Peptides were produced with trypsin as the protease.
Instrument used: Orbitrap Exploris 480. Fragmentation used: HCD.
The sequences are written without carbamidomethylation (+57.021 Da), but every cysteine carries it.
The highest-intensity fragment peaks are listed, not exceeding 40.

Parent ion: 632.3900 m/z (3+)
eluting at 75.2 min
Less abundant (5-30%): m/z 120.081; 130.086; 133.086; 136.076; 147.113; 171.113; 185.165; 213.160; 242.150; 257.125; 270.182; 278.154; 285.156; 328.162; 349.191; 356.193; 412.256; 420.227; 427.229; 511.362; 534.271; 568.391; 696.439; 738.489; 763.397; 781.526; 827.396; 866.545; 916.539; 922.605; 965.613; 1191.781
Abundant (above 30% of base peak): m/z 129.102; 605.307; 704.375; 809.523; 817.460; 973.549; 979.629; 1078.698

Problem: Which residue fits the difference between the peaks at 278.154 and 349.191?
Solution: With a residue mass of 71.037, alanine (A) matches the gap of 71.037.

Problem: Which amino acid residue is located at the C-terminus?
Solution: Residue: lysine (K).

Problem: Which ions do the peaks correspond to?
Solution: y1+ (147.113); y2+ (278.154); y3+ (349.191); y4+ (420.227); y5+ (534.271); y6+ (605.307); y7+ (704.375); y8+ (817.460); y10+ (973.549); b5+ (511.362); b8+ (738.489); b9+ (809.523); b10+ (922.605); b11+ (979.629); b12+ (1078.698); b13+ (1191.781); y1-H2O+ (129.102); y1-NH3+ (130.086); a9+ (781.526); int. LG (171.113); int. VI-CO (185.165); int. VI (213.160); int. LGA (242.150); int. ANA (257.125); int. LGV (270.182); int. VAN (285.156); int. ANAA (328.162); int. VANA (356.193)

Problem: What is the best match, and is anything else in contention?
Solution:
  KLGVIGLGAIGVLVANAAMK	firm, 99%

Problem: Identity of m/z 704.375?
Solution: m/z 704.375 is labelled y7+, which refers to the last 7 residues (VANAAMK), charge 1+.